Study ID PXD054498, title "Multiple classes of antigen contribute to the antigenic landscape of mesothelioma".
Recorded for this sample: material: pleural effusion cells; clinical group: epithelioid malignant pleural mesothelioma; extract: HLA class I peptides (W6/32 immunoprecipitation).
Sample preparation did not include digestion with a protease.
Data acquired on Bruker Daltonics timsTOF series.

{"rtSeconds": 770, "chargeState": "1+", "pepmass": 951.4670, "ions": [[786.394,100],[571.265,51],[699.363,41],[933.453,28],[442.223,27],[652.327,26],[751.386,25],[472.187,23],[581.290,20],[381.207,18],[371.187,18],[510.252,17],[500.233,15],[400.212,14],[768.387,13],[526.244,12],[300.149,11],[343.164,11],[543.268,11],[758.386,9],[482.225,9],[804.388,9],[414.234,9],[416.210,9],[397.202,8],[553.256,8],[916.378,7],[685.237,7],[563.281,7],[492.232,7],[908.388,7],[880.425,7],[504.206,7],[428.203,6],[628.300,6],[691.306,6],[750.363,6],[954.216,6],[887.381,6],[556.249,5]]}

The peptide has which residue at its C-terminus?
Phenylalanine [F].

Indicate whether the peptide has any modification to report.
No modifications to list.

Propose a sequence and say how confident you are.
AEVAAEKSF, 99%

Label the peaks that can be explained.
300.15 (b3) | 371.19 (b4) | 381.21 (y3) | 400.21 (int AAEK) | 414.23 (a5) | 416.21 (int AEKS) | 442.22 (b5) | 492.23 (y4-H2O) | 510.25 (y4) | 543.27 (a6) | 553.26 (b6-H2O) | 563.28 (y5-H2O) | 571.27 (b6) | 581.29 (y5) | 652.33 (y6) | 699.36 (b7) | 751.39 (y7) | 758.39 (a8) | 768.39 (b8-H2O) | 786.39 (b8) | 880.43 (y8) | 933.45 (p-H2O)

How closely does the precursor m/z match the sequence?
From the calculated m/z, 951.4782, an error of -11.8 ppm follows.

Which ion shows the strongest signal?
m/z 786.394 is b8: the first 8 residues (AEVAAEKS), charge 1+.

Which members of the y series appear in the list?
y3, y4, y5, y6, y7 and y8.

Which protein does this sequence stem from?
Pre-mRNA-splicing factor RBM22 (RBM22, Q9NW64), residues 280 to 288.